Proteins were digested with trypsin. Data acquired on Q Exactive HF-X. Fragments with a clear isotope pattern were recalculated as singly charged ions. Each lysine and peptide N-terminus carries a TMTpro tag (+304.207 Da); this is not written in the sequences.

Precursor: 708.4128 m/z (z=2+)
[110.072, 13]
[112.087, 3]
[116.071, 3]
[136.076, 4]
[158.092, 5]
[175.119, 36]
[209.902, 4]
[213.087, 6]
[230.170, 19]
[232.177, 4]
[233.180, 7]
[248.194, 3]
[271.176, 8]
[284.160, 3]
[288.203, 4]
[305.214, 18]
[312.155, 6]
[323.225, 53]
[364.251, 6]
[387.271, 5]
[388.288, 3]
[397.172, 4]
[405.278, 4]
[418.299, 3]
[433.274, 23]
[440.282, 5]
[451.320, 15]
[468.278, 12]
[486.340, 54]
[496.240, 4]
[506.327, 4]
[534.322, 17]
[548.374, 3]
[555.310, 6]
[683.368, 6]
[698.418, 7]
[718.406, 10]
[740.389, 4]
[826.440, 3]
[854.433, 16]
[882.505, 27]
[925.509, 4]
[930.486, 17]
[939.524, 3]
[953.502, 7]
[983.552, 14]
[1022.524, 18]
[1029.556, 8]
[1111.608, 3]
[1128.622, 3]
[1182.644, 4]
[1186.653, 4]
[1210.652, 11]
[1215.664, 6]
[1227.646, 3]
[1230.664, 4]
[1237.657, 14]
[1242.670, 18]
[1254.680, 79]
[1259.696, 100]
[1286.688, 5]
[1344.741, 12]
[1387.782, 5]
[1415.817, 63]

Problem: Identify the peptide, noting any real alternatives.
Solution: QTPSPDVVLR
Assignment confidence: 99%

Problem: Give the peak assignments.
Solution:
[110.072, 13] ?
[112.087, 3] immonium R-NH3
[116.071, 3] ?
[136.076, 4] ?
[158.092, 5] y1-NH3
[175.119, 36] y1
[209.902, 4] ?
[213.087, 6] ?
[230.170, 19] ?
[232.177, 4] ?
[233.180, 7] ?
[248.194, 3] ?
[271.176, 8] y2-NH3
[284.160, 3] ?
[288.203, 4] y2
[305.214, 18] cleaved tag
[312.155, 6] internal PDV
[323.225, 53] ?
[364.251, 6] ?
[387.271, 5] y3
[388.288, 3] ?
[397.172, 4] internal PSPD
[405.278, 4] a1
[418.299, 3] ?
[433.274, 23] b1
[440.282, 5] ?
[451.320, 15] ?
[468.278, 12] ?
[486.340, 54] y4
[496.240, 4] internal PSPDV
[506.327, 4] a2
[534.322, 17] b2
[548.374, 3] ?
[555.310, 6] ?
[683.368, 6] ?
[698.418, 7] y6
[718.406, 10] b4
[740.389, 4] ?
[826.440, 3] ?
[854.433, 16] ?
[882.505, 27] y8
[925.509, 4] ?
[930.486, 17] b6
[939.524, 3] ?
[953.502, 7] ?
[983.552, 14] y9
[1022.524, 18] ?
[1029.556, 8] b7
[1111.608, 3] ?
[1128.622, 3] b8
[1182.644, 4] ?
[1186.653, 4] ?
[1210.652, 11] ?
[1215.664, 6] ?
[1227.646, 3] ?
[1230.664, 4] ?
[1237.657, 14] ?
[1242.670, 18] ?
[1254.680, 79] ?
[1259.696, 100] ?
[1286.688, 5] ?
[1344.741, 12] ?
[1387.782, 5] ?
[1415.817, 63] prec

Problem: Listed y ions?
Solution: y1, y2, y3, y4, y6, y8 and y9.

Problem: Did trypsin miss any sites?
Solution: No site was missed.